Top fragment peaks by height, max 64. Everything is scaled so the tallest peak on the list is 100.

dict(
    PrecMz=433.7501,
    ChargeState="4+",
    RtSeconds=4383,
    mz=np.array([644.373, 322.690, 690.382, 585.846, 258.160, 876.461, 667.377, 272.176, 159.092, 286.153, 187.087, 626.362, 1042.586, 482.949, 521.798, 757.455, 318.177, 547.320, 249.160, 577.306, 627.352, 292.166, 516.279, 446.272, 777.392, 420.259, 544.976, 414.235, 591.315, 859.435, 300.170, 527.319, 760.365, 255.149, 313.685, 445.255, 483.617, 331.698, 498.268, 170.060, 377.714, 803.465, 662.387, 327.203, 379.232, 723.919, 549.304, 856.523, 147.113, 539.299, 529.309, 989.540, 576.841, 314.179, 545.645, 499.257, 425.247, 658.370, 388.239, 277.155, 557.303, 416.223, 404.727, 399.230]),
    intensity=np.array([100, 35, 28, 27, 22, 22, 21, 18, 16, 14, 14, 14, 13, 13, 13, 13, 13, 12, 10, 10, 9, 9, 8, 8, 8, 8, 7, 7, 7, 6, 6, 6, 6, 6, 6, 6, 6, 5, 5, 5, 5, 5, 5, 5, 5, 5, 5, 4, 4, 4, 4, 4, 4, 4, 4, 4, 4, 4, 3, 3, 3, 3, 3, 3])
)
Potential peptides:
* VWIYKGEVLPTKGNK (almost certain, 99%)
Modified residues: none
Elemental formula: C82H130N20O21
Calculated mass: 1730.9719 Da
Precursor mass error: -0.4 ppm
Labelled peaks:
mz,ion
147.113,y1
159.092,immonium W
249.160,int IY-CO
258.160,a2
272.176,int WI-CO
277.155,int IY
286.153,b2
292.166,int YK
300.170,int WI
313.685,y6-H2O(2+)
314.179,y6-NH3(2+)
318.177,y3
322.690,y6(2+)
327.203,int PTK
379.232,y7(2+)
414.235,int KGEV
445.255,y12(3+)
446.272,y4
482.949,y13(3+)
498.268,int PTKGN
521.798,y10(2+)
529.309,y5-H2O
544.976,y14(3+)
547.320,y5
576.841,y11-H2O(2+)
585.846,y11(2+)
626.362,y6-H2O
627.352,y6-NH3
644.373,y6
658.370,y12-H2O(2+)
667.377,y12(2+)
723.919,y13(2+)
757.455,y7
856.523,y8
859.435,b7-NH3
876.461,b7
1042.586,y10

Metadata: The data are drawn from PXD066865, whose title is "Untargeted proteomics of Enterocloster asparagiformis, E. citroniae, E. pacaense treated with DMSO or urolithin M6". Sample conditions: material: cell lysate; treatment: vehicle (DMSO); time: 4 h. Peptides were generated by digestion with trypsin. Instrument | Orbitrap Fusion.